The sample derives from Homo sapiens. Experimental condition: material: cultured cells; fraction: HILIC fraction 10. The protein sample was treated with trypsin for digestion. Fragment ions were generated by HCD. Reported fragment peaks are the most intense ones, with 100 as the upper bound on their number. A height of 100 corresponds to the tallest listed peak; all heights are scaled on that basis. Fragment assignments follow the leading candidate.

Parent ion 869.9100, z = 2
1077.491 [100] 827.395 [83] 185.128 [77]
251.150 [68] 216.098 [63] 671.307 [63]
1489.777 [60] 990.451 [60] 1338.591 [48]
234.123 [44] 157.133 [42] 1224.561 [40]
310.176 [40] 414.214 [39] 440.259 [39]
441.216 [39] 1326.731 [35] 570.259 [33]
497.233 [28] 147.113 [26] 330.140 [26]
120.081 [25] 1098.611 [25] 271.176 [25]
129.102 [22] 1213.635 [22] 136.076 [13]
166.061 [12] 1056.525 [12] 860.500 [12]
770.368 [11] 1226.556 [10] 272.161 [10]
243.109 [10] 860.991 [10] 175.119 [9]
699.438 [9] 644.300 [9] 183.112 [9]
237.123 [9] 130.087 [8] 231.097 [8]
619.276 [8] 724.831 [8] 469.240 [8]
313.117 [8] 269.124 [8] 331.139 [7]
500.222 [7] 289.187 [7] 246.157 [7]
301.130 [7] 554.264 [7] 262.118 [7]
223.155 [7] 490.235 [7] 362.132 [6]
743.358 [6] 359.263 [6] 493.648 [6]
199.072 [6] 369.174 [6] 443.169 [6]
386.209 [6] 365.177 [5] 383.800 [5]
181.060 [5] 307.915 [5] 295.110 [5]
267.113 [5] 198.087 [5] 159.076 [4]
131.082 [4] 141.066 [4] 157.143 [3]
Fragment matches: 147.11 y1; 310.18 y2; 441.22 y3; 570.26 y4; 671.31 y5; 770.37 y6; 827.40 y7; 990.45 y8; 1077.49 y9; 1224.56 y10; 1338.59 y11; 185.13 b2; 272.16 b3; 129.10 y1-H2O; 130.09 y1-NH3; 724.83 y12-H2O²⁺; 497.23 b5-NH3; 644.30 b6-NH3; 157.13 a2; 131.08 int. AS-CO; 141.07 int. AS-H2O; 159.08 int. AS; 198.09 int. SQ-H2O; 216.10 int. SQ; 231.10 int. TE; 234.12 int. NF-CO; 243.11 int. QN; 262.12 int. NF; 295.11 int. MY; 330.14 int. SQN; 120.08 Imm-F; 136.08 Imm-Y
Candidate: LASQNFSYGVTEMYK at M+1 (0.90)
PTMs: none | Theoretical neutral mass: 1736.8080 Da | Intensity explained: 63% | Bonds covered: 13 of 14 | Species: Homo sapiens